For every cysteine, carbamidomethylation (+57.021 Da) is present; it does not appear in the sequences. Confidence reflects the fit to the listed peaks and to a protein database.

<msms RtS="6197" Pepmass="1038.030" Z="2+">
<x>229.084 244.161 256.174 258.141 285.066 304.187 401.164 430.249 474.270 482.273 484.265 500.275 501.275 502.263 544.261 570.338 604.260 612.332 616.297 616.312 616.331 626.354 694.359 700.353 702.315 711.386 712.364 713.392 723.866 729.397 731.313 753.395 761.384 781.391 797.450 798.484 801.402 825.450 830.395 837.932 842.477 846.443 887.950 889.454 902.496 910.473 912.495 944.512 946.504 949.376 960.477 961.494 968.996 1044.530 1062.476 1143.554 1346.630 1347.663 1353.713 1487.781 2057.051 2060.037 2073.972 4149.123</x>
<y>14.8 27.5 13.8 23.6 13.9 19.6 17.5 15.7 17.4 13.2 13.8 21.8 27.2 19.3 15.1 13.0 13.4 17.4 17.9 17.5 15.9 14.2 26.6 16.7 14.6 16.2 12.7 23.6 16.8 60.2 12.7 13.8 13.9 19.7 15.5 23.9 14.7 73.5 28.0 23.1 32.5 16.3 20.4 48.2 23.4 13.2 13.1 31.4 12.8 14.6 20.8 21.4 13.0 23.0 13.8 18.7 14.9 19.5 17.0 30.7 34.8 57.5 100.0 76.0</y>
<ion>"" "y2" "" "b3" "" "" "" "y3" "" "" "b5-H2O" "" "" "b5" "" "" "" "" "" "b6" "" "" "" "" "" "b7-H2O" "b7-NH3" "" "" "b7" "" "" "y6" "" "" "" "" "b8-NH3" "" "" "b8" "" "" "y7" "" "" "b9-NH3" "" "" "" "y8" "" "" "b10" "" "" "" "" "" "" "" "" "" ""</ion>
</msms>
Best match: GSIIMNLLSDAAQTETWPK, probability 99%
Elemental formula: C91H147N23O30S
Theoretical neutral mass: 2074.0405 Da
Matched intensity: 29%
Residues the ladder does not order: G1-I3, I4-M5, S9-D10, T14-T16, P18-K19

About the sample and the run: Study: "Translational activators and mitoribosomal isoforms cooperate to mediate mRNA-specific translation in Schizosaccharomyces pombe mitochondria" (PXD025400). organism=Schizosaccharomyces pombe 927. Conditions of this sample: material: mitochondria; extract: anti-cMyc immunoprecipitate. For digestion, trypsin was used. The peptides were measured on timsTOF Pro.